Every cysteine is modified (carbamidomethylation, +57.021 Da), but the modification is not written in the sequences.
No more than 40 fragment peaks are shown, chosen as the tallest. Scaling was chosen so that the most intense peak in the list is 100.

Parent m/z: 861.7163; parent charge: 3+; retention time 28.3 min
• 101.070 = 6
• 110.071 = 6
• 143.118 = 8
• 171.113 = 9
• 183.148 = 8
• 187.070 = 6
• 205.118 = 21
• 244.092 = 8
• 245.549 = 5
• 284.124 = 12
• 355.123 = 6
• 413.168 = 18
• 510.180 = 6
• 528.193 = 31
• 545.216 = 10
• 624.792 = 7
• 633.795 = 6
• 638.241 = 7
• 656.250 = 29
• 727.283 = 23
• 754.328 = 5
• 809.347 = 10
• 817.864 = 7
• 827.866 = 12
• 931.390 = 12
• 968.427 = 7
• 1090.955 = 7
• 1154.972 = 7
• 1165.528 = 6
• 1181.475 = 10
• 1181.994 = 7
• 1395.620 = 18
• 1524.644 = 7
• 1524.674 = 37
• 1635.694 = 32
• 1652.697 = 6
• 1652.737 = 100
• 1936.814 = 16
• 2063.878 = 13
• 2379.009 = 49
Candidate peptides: {"PIHKTDEETNTEEQPGEEDQAVS": 0.90}
Formula: C105H163N29O47; Calculated mass: 2582.1256 Da; Bonds covered: 7 of 22; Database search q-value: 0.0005; Observed mass: 2582.127 Da
Peak identities:
  205.118 y2+
  931.390 y9+
  1165.528 b10+
  633.795 b11++
  1395.620 b12+
  1524.674 b13+
  1652.737 b14+
  968.427 b17++
  2379.009 b21+
  624.792 b11-H2O++
  754.328 b13-NH3++
  1635.694 b14-NH3+
  817.864 b14-H2O++
  1181.475 b21-NH3++
  183.148 a2+
  143.118 int(AV-CO)
  171.113 int(AV)
  187.070 int(GE)
  244.092 int(DQ)
  284.124 int(PGE)
  528.193 int(PGEED)
  656.250 int(PGEEDQ)
  101.070 immonium Q
  110.071 immonium H

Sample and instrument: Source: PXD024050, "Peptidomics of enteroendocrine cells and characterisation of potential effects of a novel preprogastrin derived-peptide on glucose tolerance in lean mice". The biological source of the sample is Mus musculus. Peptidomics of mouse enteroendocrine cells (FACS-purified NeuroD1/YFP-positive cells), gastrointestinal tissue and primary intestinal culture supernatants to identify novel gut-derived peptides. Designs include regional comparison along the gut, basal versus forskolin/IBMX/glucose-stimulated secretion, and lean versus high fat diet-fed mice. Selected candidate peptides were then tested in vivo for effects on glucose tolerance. There was no protease digestion in this experiment. Source instrument: Q Exactive.